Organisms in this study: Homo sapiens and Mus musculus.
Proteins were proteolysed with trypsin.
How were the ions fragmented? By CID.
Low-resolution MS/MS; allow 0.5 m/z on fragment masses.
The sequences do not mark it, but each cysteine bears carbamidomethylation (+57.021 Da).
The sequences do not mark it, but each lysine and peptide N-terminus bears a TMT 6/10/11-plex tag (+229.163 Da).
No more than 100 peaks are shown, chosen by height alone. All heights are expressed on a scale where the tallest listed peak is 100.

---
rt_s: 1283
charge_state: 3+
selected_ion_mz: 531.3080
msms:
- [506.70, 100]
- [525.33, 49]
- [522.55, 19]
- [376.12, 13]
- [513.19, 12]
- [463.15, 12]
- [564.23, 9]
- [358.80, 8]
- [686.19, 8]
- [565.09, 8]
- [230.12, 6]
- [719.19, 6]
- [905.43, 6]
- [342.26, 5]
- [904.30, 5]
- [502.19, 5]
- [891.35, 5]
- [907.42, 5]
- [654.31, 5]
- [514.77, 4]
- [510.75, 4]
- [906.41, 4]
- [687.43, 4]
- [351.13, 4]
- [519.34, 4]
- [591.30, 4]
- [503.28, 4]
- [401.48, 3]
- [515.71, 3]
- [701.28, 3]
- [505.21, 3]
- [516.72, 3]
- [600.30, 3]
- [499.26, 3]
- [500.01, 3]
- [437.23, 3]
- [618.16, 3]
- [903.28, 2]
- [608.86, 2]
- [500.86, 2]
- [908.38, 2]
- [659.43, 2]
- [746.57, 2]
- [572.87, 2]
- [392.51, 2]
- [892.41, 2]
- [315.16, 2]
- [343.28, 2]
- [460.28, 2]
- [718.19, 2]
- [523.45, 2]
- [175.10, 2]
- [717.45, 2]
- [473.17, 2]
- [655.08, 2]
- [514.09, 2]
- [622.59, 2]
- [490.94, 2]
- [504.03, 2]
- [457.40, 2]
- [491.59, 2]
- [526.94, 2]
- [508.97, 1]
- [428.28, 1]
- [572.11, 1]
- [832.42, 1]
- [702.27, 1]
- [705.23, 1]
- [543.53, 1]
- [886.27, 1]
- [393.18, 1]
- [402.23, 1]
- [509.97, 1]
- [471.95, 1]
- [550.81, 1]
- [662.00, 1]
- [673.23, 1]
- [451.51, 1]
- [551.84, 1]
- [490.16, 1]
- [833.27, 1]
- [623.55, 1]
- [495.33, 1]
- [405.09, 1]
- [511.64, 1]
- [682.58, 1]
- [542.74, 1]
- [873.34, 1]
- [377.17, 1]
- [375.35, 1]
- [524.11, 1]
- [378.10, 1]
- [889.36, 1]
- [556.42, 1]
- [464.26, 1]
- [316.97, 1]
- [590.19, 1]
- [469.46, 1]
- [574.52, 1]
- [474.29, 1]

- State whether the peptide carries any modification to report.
  Nope.

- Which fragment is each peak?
  y1 at 376.12, y2 at 463.15, y3 at 564.23, y8+++ at 358.80, b4 at 618.16, b5 at 719.19, b7 at 891.35, b8++ at 514.77, b10++ at 608.86, p-H2O+++ at 525.33, y1 iso1 at 377.17, y2 iso1 at 464.26, b7 iso1 at 892.41

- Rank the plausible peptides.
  {"TSTVTTAHTSK": "fairly confident"}

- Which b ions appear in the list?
  b4, b5, b7, b8 and b10.